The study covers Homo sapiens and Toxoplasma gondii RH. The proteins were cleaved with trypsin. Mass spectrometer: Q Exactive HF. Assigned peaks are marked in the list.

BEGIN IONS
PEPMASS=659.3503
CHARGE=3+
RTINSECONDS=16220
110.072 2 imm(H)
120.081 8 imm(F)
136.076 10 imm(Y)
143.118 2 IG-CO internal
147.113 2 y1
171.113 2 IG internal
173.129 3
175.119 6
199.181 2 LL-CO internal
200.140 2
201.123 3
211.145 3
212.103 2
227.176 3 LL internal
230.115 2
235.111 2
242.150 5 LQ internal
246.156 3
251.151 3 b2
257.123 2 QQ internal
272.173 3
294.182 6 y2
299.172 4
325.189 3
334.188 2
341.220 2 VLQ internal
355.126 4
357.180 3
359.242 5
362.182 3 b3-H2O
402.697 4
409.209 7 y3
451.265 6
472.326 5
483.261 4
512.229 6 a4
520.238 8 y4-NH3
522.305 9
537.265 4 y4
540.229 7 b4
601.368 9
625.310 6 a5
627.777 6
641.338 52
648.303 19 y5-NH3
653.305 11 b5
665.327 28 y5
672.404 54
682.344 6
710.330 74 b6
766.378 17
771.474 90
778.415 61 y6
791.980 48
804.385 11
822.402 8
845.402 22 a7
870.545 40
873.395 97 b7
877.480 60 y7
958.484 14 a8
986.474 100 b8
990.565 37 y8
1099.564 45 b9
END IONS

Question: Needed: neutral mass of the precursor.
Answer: With 1.00728 as the proton mass, (m/z − 1.00728) × 3 = 1975.029 Da.

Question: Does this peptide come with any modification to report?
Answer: Yes, namely carbamidomethylation on C4.

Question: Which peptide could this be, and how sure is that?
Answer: HLEC[Carbamidomethyl]IGYLLVLQQDFK - confident

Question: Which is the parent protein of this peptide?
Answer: Putative GCN1 (BN1205_024090, A0A0F7UX84, Toxoplasma gondii), residues 1533 to 1548.

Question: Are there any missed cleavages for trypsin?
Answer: There are none.

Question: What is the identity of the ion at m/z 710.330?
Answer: You are looking at b6 at m/z 710.330, which corresponds to the first 6 residues (HLECIG), charge 1+.